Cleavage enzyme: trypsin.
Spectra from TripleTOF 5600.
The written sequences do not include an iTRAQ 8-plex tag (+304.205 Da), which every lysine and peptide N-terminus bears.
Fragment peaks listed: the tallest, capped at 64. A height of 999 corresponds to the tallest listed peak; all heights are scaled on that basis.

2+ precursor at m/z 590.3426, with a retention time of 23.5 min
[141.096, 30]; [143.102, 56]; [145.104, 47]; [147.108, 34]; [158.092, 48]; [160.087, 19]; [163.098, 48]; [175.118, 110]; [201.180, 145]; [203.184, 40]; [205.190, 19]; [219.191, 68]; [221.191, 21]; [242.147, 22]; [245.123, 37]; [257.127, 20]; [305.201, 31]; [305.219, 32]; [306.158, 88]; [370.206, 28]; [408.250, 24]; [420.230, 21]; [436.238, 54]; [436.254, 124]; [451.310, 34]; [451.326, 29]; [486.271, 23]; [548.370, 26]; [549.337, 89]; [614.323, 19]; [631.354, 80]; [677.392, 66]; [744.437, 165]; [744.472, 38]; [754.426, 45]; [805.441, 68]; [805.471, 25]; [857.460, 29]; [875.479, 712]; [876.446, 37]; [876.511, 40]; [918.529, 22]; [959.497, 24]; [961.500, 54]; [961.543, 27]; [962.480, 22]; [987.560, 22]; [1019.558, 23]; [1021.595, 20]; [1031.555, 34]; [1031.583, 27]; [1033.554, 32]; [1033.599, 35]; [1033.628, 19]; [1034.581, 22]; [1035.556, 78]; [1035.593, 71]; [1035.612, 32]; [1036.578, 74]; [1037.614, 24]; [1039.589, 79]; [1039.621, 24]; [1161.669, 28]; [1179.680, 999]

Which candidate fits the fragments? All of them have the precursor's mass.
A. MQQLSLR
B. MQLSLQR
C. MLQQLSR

Answer: C, MLQQLSR. Ion types: b and y; matched: 4 for A, 4 for B and 8 for C.

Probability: 99%
Matched peaks:
mz,ion
158.092,y1-NH3
175.118,y1
245.123,y2-NH3
436.254,b1
486.271,y4-NH3
549.337,b2
614.323,y5-NH3
631.354,y5
677.392,b3
744.437,y6
805.441,b4
918.529,b5
987.560,b6-H2O
1179.680,precursor